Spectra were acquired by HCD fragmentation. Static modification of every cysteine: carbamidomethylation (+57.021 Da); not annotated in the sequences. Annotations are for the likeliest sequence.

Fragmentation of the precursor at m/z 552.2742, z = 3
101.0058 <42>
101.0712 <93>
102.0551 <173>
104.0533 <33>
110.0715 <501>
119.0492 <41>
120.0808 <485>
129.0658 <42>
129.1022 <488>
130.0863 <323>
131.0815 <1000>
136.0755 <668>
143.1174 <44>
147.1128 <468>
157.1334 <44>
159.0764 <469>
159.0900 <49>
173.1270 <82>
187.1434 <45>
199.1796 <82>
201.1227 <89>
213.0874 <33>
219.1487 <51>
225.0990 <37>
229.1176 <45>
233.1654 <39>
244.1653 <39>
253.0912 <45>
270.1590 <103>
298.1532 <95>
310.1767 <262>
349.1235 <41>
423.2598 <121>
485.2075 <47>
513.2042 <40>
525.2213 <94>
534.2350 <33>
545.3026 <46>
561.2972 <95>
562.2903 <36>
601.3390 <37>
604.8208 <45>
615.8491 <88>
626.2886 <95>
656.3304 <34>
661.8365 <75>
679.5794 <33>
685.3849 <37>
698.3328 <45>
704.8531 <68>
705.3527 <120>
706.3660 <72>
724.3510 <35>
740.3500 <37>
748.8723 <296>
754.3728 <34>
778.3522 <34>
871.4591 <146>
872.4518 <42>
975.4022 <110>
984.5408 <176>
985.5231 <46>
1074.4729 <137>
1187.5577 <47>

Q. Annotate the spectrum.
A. 110.0715: imm H; 129.1022: y1-H2O; 130.0863: y1-NH3; 131.0815: a2; 136.0755: imm Y; 147.1128: y1; 159.0764: b2; 225.0990: internal SH; 310.1767: y2; 423.2598: y3; 561.2972: y9^2+; 604.8208: y10^2+; 661.8365: y11^2+; 685.3849: y5; 705.3527: y12^2+; 740.3500: y13-NH3^2+; 748.8723: y13^2+; 871.4591: y7; 984.5408: y8

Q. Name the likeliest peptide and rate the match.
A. SASSNSHLADYVLYK
Reliability: 0.99
Other candidates: none close

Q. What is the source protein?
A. Alpha-mannosidase 2 (MAN2A1, Q16706), residues 723 to 737.

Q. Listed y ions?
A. y1, y2, y3, y5, y7, y8, y9, y10, y11, y12 and y13.

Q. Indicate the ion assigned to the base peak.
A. The ion at m/z 131.0815 is a2, corresponding to the first 2 residues (SA), charge 1+, minus CO.